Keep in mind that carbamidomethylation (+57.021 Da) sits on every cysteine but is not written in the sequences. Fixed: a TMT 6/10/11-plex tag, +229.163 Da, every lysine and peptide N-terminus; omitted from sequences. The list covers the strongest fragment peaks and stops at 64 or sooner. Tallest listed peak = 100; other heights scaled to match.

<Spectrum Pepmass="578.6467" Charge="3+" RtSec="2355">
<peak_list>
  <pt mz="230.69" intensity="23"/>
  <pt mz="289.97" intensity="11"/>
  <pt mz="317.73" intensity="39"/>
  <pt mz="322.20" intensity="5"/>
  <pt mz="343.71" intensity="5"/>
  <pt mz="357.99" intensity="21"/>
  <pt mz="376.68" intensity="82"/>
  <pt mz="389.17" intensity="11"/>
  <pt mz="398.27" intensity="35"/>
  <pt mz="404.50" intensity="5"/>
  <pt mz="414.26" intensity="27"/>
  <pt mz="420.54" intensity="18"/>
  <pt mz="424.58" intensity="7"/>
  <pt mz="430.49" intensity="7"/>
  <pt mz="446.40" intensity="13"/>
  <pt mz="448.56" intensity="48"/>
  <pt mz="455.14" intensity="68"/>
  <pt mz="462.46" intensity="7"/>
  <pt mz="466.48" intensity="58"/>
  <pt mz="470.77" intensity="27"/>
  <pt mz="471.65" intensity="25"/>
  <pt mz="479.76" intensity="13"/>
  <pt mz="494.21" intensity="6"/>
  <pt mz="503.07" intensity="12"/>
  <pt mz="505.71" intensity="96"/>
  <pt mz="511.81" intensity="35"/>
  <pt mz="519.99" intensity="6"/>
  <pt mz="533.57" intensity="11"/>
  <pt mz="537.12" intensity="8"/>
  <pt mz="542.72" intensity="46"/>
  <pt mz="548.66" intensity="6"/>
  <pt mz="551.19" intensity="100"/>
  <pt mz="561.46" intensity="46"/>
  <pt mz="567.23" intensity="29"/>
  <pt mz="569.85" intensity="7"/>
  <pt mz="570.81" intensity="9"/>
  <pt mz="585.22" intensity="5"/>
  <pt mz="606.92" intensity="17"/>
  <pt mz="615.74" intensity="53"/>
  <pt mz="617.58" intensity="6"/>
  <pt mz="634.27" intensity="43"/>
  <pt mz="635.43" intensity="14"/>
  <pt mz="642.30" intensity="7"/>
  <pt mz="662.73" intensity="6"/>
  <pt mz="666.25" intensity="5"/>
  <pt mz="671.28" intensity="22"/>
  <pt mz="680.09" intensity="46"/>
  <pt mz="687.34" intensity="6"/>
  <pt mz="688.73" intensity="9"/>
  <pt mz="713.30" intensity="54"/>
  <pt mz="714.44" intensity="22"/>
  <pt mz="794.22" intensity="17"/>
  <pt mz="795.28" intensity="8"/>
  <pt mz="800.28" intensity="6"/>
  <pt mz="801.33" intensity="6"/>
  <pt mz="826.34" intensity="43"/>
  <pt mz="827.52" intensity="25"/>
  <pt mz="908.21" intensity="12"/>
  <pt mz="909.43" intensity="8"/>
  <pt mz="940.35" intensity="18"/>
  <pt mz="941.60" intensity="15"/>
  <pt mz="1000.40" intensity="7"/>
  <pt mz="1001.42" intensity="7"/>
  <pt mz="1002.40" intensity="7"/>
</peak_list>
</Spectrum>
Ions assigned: 376.68 is y1; 455.14 is y5(2+); 470.77 is b7(2+); 505.71 is y2; 551.19 is b8(2+); 615.74 is b9(2+); 634.27 is y3; 635.43 is y3 M+1; 642.30 is b4; 680.09 is b10(2+)
Match: IQNGALNCEEK
Probability correct: 99%
Elemental formula: C67[13C]8H126N18[15N]2O24S
Error: -0.1 ppm
Bonds covered: 6 of 10
Protein: Microtubule-actin cross-linking factor 1, isoforms 1/2/3/4 (Macf1, Q9QXZ0)
Location: 436-446
Organism: Mus musculus

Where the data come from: Organism(s): Mus musculus. The study asks how loss of sacsin, the protein mutated in the inherited cerebellar ataxia ARSACS, causes cellular deficits. Sacsin knockout and wild type human SH-SY5Y cells and mouse primary cortical neurons were profiled by proteome, phosphoproteome, kinome and surfaceome analyses. The single run here is a TMT-multiplexed primary neuron proteome search result that combines both genotypes. The proteins underwent trypsin digestion. Ion dissociation was performed by CID. Expect fragment mass errors of up to 0.5 m/z.